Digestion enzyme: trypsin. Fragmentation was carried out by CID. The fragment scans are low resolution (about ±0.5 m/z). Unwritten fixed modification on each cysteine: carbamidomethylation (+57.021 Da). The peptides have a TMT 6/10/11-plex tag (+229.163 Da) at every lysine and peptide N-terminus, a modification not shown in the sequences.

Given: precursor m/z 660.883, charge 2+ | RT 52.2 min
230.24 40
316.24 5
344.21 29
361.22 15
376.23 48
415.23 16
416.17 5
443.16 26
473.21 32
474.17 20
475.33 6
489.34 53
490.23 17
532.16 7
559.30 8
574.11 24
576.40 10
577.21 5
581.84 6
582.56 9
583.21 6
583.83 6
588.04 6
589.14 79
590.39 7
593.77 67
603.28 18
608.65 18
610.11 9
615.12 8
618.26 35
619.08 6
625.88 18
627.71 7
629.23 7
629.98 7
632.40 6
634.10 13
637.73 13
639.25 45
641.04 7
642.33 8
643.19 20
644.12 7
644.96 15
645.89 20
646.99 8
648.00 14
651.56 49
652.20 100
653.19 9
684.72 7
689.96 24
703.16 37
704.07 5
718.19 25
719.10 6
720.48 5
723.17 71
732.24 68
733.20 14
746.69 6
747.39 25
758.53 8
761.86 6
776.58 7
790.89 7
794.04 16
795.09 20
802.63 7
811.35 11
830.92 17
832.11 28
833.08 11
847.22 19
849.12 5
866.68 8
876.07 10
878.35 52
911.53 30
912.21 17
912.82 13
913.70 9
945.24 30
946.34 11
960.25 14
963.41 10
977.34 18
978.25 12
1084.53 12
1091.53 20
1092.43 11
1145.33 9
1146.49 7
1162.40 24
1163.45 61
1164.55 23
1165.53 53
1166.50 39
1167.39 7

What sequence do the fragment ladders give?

For precursor m/z 660.883 and charge 2+: neutral mass 1319.751 Da.

The y series is read from the C-terminus and starts from water plus a proton (19.018):
y1 376.23: +357.21 = K(+229.16)
y2 489.34: +113.11 = L/I
y3 618.26: +128.92 = E
y4 747.39: +129.13 = E
y5 878.35: +130.96 = M
y6 977.34: +98.99 = V
From the last y ion to the intact peptide (MH+): 343.42 = N with the terminal +229.16

b series read N-terminus first; origin at a proton (1.007):
b1 344.21: +343.20 = N with the terminal +229.16
b2 443.16: +98.95 = V
b3 574.11: +130.95 = M
b4 703.16: +129.05 = E
b5 832.11: +128.95 = E
b6 945.24: +113.13 = L/I
The gap from the last b ion to the whole peptide (MH+, less water) is 357.51, which corresponds to K(+229.16)

Record: peptide NVMEELK, matched; mass 1319.752 Da, calculated. Caveat: nothing in these steps tells L from I.

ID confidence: probable
Peak identities: y1+ at 376.23; y2+ at 489.34; y3+ at 618.26; y4+ at 747.39; y5+ at 878.35; y6+ at 977.34; b1+ at 344.21; b2+ at 443.16; b3+ at 574.11; b4+ at 703.16; b5+ at 832.11; b6+ at 945.24; a1+ at 316.24; a2+ at 415.23; precursor-H2O++ at 652.20; y2+ isotope at 490.23; y3+ isotope at 619.08; b4+ isotope at 704.07; b5+ isotope at 833.08; b6+ isotope at 946.34; y6+ isotope at 978.25